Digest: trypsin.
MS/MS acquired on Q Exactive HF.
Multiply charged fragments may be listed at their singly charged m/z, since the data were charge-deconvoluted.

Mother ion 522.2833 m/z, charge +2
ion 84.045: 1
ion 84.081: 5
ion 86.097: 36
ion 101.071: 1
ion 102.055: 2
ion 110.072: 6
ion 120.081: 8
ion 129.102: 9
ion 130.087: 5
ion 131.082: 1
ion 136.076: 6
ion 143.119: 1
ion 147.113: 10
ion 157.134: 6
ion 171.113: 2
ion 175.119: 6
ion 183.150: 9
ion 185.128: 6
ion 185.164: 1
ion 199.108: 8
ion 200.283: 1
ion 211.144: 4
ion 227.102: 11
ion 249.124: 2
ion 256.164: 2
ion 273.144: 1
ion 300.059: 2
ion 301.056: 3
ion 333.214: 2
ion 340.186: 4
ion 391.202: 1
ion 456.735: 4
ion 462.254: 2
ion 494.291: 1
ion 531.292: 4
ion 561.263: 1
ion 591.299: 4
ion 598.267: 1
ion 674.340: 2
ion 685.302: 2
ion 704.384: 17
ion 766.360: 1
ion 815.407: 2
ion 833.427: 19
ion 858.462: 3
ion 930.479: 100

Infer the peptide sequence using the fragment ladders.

The precursor's neutral mass is 1042.552 Da, given m/z 522.2833 and charge 2+.

Reading the y ions from the C-terminus, with water plus a proton (19.018) as the start:
y1 147.113: +128.095 = K
y3 333.214: +186.101 = possibly S + V (order not shown)
y4 462.254: +129.040 = E
y5 591.299: +129.045 = E
y6 704.384: +113.085 = L/I
y7 833.427: +129.043 = E
y8 930.479: +97.052 = P
Spacing between the final y ion and MH+: 113.08 = L/I

Starting from a proton (1.007), the b series reads from the N-terminus:
b2 211.144: +210.137 = possibly L/I + P (order not shown)
b3 340.186: +129.042 = E

Result: LPELEE<186.101>K, incomplete where a mass is shown. Each L may be isoleucine.

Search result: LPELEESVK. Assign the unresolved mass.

SV accounts for the 186.101 gap (calc. 186.100).
Its calculated mass is 1042.555 Da, and the precursor gives 1042.552.

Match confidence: near certain
Ion assignments: Imm-E-H2O 84.045, Imm-K-NH3 84.081, Imm-L/I 86.097, Imm-E 102.055, y1-H2O 129.102, y1-NH3 130.087, y1 147.113, a2 183.150, internal-PE-CO 199.108, b2 211.144, internal-PE 227.102, y3 333.214, b3 340.186, y8-H2O++ 456.735, y4 462.254, y5 591.299, internal-PELEES 685.302, y6 704.384, y7 833.427, y8 930.479